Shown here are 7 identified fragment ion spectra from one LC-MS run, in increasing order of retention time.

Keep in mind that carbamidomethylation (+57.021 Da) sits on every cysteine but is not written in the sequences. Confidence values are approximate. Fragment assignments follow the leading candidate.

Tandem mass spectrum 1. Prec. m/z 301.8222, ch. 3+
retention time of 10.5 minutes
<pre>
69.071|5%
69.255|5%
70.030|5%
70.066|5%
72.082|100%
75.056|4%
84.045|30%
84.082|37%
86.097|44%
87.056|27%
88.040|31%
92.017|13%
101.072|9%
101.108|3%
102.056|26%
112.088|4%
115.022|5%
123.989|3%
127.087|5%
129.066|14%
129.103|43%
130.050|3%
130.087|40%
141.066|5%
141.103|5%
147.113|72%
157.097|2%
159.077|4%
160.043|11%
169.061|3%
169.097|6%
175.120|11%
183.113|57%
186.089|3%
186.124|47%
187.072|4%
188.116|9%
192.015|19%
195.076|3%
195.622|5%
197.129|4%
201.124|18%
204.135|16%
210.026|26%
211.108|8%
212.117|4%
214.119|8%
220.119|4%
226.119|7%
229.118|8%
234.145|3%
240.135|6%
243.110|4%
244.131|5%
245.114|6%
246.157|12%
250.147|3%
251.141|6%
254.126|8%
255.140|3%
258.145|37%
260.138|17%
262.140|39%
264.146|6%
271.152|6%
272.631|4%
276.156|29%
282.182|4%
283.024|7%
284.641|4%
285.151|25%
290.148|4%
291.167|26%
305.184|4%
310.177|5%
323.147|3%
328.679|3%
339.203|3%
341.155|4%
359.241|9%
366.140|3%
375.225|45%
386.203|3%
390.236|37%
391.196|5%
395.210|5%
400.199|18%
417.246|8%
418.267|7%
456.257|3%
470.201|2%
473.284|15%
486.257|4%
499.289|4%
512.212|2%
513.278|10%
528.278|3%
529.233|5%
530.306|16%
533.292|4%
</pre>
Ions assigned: 147.113 -> y1; 262.140 -> y2; 375.225 -> y3; 188.116 -> y3++; 395.210 -> y6++; 271.152 -> b2; 400.199 -> b3; 529.233 -> b4; 129.103 -> y1-H2O; 130.087 -> y1-NH3; 244.131 -> y2-H2O; 245.114 -> y2-NH3; 486.257 -> y4-H2O; 386.203 -> y6-H2O++; 254.126 -> b2-NH3; 512.212 -> b4-NH3; 87.056 -> a1; 528.278 -> REEL internal; 84.045 -> E-H2O immonium; 84.082 -> K-NH3 immonium; 86.097 -> L/I immonium; 88.040 -> D immonium; 101.108 -> K immonium; 102.056 -> E immonium; 112.088 -> R-NH3 immonium
Best match: NREELDK
Confidence: 99%
Explained intensity: 39%

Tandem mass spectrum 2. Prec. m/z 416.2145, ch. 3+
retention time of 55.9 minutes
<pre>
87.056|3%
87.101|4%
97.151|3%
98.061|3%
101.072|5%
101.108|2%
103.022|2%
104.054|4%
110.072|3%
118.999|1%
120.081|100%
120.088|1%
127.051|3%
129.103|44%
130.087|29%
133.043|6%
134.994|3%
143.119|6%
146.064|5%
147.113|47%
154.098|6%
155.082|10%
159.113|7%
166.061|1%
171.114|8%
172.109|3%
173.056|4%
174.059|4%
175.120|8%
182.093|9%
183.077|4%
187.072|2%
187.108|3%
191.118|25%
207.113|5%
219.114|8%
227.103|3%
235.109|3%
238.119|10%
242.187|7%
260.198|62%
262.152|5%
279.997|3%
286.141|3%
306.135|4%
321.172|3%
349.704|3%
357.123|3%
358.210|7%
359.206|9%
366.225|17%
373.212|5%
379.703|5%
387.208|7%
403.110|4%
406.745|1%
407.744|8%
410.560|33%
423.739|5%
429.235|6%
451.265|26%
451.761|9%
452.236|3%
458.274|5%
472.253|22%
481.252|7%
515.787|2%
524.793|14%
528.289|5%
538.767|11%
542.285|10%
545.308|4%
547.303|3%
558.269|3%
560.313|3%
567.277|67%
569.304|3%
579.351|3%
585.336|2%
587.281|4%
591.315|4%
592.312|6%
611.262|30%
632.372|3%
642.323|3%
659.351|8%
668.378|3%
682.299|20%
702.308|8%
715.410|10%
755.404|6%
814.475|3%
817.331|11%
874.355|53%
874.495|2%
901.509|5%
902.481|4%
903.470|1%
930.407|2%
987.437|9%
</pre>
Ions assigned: 147.113 -> y1; 260.198 -> y2; 632.372 -> y5; 366.225 -> y6++; 423.739 -> y7++; 481.252 -> y8++; 321.172 -> y8+++; 538.767 -> y9++; 567.277 -> y10++; 171.114 -> b2; 286.141 -> b3; 987.437 -> b9; 129.103 -> y1-H2O; 130.087 -> y1-NH3; 242.187 -> y2-H2O; 472.253 -> y8-H2O++; 558.269 -> y10-H2O++; 143.119 -> a2; 403.110 -> GDDD internal; 101.108 -> K immonium
Best match: LGDDDVRTDLK
Confidence: 99%
Explained intensity: 36%
Protein's organism: Mus musculus
Likely co-fragmented peptide: QAFSVSRVPEK, 3+, precursor 416.56. Ions: 373.212 -> y3; 715.410 -> y6; 814.475 -> y7; 901.509 -> y8

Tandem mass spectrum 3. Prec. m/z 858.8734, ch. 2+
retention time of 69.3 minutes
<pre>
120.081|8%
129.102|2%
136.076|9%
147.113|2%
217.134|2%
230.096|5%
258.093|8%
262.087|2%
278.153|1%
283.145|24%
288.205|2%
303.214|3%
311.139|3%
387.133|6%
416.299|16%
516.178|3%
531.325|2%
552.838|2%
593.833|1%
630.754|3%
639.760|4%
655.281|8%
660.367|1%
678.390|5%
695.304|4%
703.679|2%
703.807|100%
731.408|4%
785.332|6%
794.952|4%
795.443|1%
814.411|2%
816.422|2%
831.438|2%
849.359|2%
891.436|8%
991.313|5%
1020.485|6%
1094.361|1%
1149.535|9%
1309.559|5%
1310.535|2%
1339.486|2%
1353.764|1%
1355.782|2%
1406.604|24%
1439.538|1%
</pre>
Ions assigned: 147.113 -> y1; 303.214 -> y2; 416.299 -> y3; 531.325 -> y4; 660.367 -> y5; 731.408 -> y6; 891.436 -> y7; 1020.485 -> y8; 1309.559 -> y10; 655.281 -> y10++; 1406.604 -> y11; 703.807 -> y11++; 785.332 -> y12++; 311.139 -> b2; 129.102 -> y1-H2O; 283.145 -> a2; 230.096 -> PC-CO internal; 258.093 -> PC internal; 387.133 -> PCE internal; 516.178 -> PCEE internal; 120.081 -> F immonium; 136.076 -> Y immonium
Best match: FYPCEECAEDIRK
Confidence: 99%
Explained intensity: 79%
Protein's organism: Mus musculus

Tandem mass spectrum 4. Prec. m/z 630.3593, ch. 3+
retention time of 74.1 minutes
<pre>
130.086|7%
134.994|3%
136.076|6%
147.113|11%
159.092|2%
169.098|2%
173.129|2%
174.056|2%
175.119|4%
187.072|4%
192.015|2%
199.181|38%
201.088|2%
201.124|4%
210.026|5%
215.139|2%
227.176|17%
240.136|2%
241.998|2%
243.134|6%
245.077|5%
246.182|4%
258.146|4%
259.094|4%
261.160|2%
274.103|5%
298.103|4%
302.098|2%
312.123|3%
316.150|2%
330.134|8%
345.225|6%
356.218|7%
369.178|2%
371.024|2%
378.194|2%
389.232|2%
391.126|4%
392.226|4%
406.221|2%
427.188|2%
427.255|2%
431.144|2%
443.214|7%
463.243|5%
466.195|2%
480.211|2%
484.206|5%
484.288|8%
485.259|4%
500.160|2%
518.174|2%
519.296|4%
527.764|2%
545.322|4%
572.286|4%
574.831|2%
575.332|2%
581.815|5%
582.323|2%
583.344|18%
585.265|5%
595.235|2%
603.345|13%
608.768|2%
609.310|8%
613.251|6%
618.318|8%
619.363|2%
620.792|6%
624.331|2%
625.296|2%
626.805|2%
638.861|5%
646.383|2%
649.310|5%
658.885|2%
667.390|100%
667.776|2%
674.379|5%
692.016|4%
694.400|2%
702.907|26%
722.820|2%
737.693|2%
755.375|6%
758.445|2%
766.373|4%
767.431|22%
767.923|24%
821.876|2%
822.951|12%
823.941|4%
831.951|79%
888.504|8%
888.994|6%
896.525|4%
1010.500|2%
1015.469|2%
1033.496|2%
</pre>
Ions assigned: 147.113 -> y1; 583.344 -> y10++; 667.390 -> y12++; 702.907 -> y13++; 767.431 -> y14++; 831.951 -> y15++; 227.176 -> b2; 356.218 -> b3; 485.259 -> b4; 130.086 -> y1-NH3; 574.831 -> y10-NH3++; 694.400 -> y13-NH3++; 822.951 -> y15-H2O++; 199.181 -> a2; 169.098 -> AP internal; 201.088 -> EA internal; 215.139 -> IE-CO internal; 240.136 -> APA internal; 243.134 -> IE internal; 259.094 -> EE internal; 369.178 -> EAPA internal; 443.214 -> IEEA internal; 575.332 -> y10-NH3++ isotope
Best match: IIEEAPAPGINPEVRRK
Confidence: 90%
Explained intensity: 56%
Protein's organism: Mus musculus

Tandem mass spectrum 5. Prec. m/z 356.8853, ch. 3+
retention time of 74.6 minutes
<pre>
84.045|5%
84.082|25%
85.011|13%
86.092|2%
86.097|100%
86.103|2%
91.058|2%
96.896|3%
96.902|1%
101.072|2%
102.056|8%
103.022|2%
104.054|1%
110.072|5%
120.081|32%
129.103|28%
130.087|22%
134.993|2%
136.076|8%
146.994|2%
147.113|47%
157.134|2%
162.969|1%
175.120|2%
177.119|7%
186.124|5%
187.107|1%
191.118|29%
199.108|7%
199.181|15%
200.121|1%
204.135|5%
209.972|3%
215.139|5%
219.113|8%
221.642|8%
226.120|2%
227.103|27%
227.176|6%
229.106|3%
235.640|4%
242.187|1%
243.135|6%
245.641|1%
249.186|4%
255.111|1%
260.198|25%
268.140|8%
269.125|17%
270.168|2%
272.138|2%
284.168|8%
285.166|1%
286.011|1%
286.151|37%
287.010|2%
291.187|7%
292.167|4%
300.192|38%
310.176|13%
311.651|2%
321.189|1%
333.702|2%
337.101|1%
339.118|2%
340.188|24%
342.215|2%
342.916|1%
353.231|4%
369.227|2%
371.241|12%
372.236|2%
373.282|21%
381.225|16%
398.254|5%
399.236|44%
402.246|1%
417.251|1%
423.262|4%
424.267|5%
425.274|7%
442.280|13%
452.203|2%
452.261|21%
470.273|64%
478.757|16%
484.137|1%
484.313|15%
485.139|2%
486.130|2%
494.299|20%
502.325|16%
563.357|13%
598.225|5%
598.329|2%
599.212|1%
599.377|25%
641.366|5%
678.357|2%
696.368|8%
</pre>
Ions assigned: 147.113 -> y1; 260.198 -> y2; 373.282 -> y3; 502.325 -> y4; 599.377 -> y5; 300.192 -> y5++; 286.151 -> b2; 399.236 -> b3; 200.121 -> b3++; 470.273 -> b4; 235.640 -> b4++; 284.168 -> b5++; 696.368 -> b6; 129.103 -> y1-H2O; 130.087 -> y1-NH3; 242.187 -> y2-H2O; 484.313 -> y4-H2O; 291.187 -> y5-H2O++; 268.140 -> b2-H2O; 269.125 -> b2-NH3; 381.225 -> b3-H2O; 191.118 -> b3-H2O++; 452.261 -> b4-H2O; 678.357 -> b6-H2O; 102.056 -> a1; 371.241 -> a3; 442.280 -> a4; 199.108 -> PE-CO internal; 199.181 -> IL-CO internal; 215.139 -> EI-CO internal; 227.103 -> PE internal; 227.176 -> IL internal; 243.135 -> EI internal; 340.188 -> PEI internal; 84.045 -> E-H2O immonium; 84.082 -> K-NH3 immonium; 86.097 -> L/I immonium
Best match: ERIAPEILK
Confidence: 99%
Explained intensity: 74%
Protein's organism: Mus musculus

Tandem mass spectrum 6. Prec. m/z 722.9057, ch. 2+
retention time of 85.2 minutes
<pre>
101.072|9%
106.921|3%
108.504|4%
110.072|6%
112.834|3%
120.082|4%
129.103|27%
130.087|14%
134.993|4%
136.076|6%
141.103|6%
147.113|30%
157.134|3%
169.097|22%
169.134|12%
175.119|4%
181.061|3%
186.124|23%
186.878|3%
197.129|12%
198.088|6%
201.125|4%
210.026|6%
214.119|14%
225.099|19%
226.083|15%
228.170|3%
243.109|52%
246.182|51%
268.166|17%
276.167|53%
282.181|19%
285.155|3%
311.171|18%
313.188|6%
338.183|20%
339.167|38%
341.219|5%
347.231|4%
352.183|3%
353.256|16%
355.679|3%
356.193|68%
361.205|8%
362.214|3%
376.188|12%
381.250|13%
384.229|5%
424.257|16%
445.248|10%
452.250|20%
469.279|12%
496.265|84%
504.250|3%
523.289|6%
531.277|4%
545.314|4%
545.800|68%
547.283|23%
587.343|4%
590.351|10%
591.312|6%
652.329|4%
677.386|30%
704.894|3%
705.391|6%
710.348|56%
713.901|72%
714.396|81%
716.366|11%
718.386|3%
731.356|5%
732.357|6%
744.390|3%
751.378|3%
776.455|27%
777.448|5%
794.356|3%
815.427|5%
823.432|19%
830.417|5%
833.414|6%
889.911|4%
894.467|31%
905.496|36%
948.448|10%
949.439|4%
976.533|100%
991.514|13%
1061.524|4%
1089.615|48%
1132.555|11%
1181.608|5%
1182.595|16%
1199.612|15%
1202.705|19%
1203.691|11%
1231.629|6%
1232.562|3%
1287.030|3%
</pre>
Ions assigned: 147.113 -> y1; 246.182 -> y2; 361.205 -> y3; 590.351 -> y5; 677.386 -> y6; 776.455 -> y7; 905.496 -> y8; 976.533 -> y9; 1089.615 -> y10; 545.314 -> y10++; 1202.705 -> y11; 243.109 -> b2; 356.193 -> b3; 469.279 -> b4; 1199.612 -> b11; 129.103 -> y1-H2O; 130.087 -> y1-NH3; 228.170 -> y2-H2O; 225.099 -> b2-H2O; 226.083 -> b2-NH3; 338.183 -> b3-H2O; 339.167 -> b3-NH3; 452.250 -> b4-NH3; 523.289 -> b5-NH3; 652.329 -> b6-NH3; 1181.608 -> b11-H2O; 1182.595 -> b11-NH3; 591.312 -> b11-H2O++; 101.072 -> a1; 713.901 -> prec-H2O++; 714.396 -> prec-NH3++; 341.219 -> NLI internal
Best match: QNLIAEVSTKDVK
Confidence: 99%
Explained intensity: 53%
Protein's organism: Mus musculus

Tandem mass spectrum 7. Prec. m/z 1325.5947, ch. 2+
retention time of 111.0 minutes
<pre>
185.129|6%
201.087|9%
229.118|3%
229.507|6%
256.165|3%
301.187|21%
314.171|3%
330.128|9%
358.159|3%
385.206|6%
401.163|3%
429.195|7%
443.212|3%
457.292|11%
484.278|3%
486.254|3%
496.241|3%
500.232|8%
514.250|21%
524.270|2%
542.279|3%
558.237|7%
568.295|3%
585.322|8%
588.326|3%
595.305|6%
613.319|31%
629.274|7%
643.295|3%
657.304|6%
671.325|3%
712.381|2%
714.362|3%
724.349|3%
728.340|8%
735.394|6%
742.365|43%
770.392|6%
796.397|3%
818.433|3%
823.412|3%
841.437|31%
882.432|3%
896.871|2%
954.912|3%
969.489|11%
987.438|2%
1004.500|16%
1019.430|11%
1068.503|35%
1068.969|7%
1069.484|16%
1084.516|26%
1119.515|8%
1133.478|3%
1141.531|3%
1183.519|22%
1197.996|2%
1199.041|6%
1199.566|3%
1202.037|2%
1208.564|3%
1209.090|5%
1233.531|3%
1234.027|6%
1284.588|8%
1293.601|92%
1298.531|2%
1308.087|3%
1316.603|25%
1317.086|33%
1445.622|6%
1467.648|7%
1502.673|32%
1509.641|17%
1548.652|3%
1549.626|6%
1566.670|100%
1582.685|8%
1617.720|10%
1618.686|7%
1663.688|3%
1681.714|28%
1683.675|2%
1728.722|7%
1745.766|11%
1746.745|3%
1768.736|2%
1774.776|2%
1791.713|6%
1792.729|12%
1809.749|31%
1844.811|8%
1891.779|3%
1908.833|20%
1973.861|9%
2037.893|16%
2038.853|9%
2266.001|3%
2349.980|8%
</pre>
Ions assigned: 301.187 -> y3; 457.292 -> y4; 588.326 -> y5; 735.394 -> y6; 882.432 -> y7; 1068.503 -> y9; 1183.519 -> y10; 1298.531 -> y11; 1509.641 -> y13; 1566.670 -> y14; 1681.714 -> y15; 1809.749 -> y16; 1908.833 -> y17; 954.912 -> y17++; 2037.893 -> y18; 1019.430 -> y18++; 1068.969 -> y19++; 2266.001 -> y20; 1133.478 -> y20++; 1197.996 -> y21++; 1233.531 -> y22++; 185.129 -> b2; 256.165 -> b3; 385.206 -> b4; 514.250 -> b5; 613.319 -> b6; 742.365 -> b7; 841.437 -> b8; 969.489 -> b9; 1084.516 -> b10; 1141.531 -> b11; 1467.648 -> b14; 1582.685 -> b15; 1768.736 -> b17; 2349.980 -> b21; 818.433 -> y7-CH4SO; 1004.500 -> y9-CH4SO; 1502.673 -> y14-CH4SO; 1548.652 -> y14-H2O; 1549.626 -> y14-NH3; 1663.688 -> y15-H2O; 1791.713 -> y16-H2O; 1792.729 -> y16-NH3; 896.871 -> y16-NH3++; 1844.811 -> y17-CH4SO; 1891.779 -> y17-NH3; 1973.861 -> y18-CH4SO; 987.438 -> y18-CH4SO++; 496.241 -> b5-H2O; 595.305 -> b6-H2O; 724.349 -> b7-H2O; 823.412 -> b8-H2O; 486.254 -> a5; 585.322 -> a6; 714.362 -> a7; 1316.603 -> prec-H2O++; 1317.086 -> prec-NH3++; 201.087 -> AE internal; 229.118 -> EV internal; 314.171 -> LAE internal; 330.128 -> AEE internal; 358.159 -> EEV internal; 429.195 -> AEEV internal; 443.212 -> LAEE internal; 1234.027 -> y22++ isotope
Best match: ALAEEVEVQDGPNDDGEM[Oxidation]FMRPGK
Confidence: 99%
Explained intensity: 74%
Protein's organism: Mus musculus

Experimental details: Taxon: Mus musculus. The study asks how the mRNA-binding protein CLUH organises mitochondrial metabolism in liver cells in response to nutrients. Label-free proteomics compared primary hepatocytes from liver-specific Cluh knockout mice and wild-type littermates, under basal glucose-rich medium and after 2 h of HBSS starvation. Sample details: material: primary hepatocytes; genotype: liver-specific Cluh knockout. Protease for the digest: trypsin. How were the spectra acquired? On Q Exactive, using HCD.